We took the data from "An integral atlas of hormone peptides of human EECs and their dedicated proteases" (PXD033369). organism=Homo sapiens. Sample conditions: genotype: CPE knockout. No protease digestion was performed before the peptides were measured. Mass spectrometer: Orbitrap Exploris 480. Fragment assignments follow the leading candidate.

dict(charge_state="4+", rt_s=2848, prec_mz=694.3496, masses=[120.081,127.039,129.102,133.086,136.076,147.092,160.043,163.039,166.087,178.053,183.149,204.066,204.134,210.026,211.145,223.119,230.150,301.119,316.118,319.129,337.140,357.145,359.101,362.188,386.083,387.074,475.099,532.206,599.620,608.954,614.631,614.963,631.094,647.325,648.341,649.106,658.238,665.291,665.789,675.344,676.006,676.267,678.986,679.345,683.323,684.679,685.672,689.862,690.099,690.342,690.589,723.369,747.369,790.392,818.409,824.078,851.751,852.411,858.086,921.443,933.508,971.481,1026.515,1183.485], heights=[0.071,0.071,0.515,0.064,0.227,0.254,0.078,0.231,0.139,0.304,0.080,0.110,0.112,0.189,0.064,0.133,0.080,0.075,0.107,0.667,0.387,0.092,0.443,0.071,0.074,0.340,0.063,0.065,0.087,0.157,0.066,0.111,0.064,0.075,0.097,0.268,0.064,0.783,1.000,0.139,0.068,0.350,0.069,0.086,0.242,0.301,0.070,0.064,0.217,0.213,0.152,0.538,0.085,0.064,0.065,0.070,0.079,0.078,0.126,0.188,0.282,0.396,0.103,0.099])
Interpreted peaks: y2 +KG = 204.134 | y7 = 723.369 | y7++ = 362.188 | y9 +PL = 933.508 | b10++ = 683.323 | b11++ +K = 747.369 | b14++ +YGQ = 921.443 | b14+++ = 614.631 | b16++ +PL = 1026.515 | b16+++ = 684.679 | b19+++ +PGY = 790.392 | b20+++ +T = 824.078 | prec-NH3++++ = 690.099 | int(PGYTTK) = 648.341 | imm(F) = 120.081 | imm(Y) = 136.076 | b14+++ iso1 = 614.963
Top candidate: RKRGFC(+57.02)WC(+57.02)VDKYGQPLPGYTTKG
Confidence: good
Mods: carbamidomethylation on C6 and carbamidomethylation on C8 | Formula: C124H188N36O33S2 | Calculated monoisotopic mass: 2773.3581 Da | Intensity explained: 24% | Backbone bonds with an ion: 7 of 22 | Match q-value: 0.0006 | From protein: Insulin-like growth factor-binding protein 3 (IGFBP3, P17936) | Protein's organism: Homo sapiens | Neutral mass: 2773.369 Da | Order not shown by the fragments: R1-D10, Y12-Q14, P15-L16, P17-Y19, K22-G23